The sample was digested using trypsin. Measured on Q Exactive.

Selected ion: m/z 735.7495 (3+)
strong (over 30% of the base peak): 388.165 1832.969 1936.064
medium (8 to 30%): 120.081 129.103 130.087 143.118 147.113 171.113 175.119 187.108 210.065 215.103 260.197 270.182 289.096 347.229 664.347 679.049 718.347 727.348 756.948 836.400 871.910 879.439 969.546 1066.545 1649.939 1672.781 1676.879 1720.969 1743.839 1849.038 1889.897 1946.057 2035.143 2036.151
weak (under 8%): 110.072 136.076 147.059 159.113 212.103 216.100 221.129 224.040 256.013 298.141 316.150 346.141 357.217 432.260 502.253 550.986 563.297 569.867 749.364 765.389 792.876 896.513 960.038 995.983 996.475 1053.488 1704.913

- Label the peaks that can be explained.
  y1 +K	147.113
y2 +I	260.197
y10(2+)	569.867
y14(2+)	756.948
y15 +H	1649.939
y16 +A	1720.969
y17(2+) +A	896.513
y18 +G	1849.038
y19 +S	1936.064
y20 +V	2035.143
y20(3+)	679.049
b2 +GL	171.113
b3 +V	270.182
b4 +S	357.217
b18	1704.913
b19 +Q	1832.969
b20 +I	1946.057
y1-H2O	129.103
y1-NH3	130.087
y19-NH3(2+)	960.038
a2	143.118
internal-VS-CO	159.113
internal-VS	187.108
internal-SGA	216.100
internal-DTV-H2O	298.141
internal-DTV	316.150
immonium H	110.072
y20 M+1	2036.151

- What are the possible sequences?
  - GLVSGAAHSTADTVRPALQIIK 0.99